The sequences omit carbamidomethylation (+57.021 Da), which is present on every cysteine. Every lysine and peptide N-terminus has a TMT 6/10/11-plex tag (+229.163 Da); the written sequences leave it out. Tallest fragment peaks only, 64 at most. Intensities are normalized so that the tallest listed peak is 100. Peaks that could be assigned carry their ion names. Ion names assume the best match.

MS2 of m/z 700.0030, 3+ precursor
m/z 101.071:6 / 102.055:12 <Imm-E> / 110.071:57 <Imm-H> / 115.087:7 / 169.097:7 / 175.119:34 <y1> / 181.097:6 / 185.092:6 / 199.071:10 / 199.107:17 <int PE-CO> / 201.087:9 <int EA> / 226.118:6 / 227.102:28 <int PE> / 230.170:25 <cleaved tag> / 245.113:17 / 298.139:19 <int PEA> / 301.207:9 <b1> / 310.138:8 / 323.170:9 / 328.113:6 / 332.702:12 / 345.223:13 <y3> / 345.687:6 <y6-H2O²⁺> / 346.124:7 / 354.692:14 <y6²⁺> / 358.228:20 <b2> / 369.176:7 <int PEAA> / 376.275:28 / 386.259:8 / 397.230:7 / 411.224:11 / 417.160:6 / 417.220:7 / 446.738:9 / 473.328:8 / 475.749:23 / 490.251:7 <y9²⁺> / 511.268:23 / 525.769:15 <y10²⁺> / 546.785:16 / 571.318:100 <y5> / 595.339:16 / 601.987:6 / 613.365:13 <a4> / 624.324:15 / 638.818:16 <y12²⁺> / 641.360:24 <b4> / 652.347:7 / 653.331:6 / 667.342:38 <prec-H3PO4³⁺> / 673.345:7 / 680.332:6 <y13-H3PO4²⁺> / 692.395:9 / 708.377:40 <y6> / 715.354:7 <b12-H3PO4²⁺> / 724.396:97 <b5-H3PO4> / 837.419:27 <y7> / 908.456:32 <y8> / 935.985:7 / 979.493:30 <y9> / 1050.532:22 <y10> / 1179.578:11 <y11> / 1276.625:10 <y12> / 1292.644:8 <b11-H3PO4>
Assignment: AGPWT[+79.9663]PEAAAEHPEAVR
Match probability: 99%
Also possible: none close
Molecular formula: C87[13C]4H138N24[15N]O30P; Calculated monoisotopic mass: 2096.9884 Da; Matched intensity: 70%; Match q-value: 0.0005; Protein's organism: Danio rerio

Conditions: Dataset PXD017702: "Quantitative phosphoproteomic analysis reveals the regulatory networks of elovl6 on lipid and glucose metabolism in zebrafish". Organism of origin: Danio rerio. The sample: material: liver; extract: IMAC phosphopeptide enrichment; tmt mix: wild type and elovl6 knockout livers. Digest: trypsin. Mass spectrometer Q Exactive Plus, fragmentation HCD.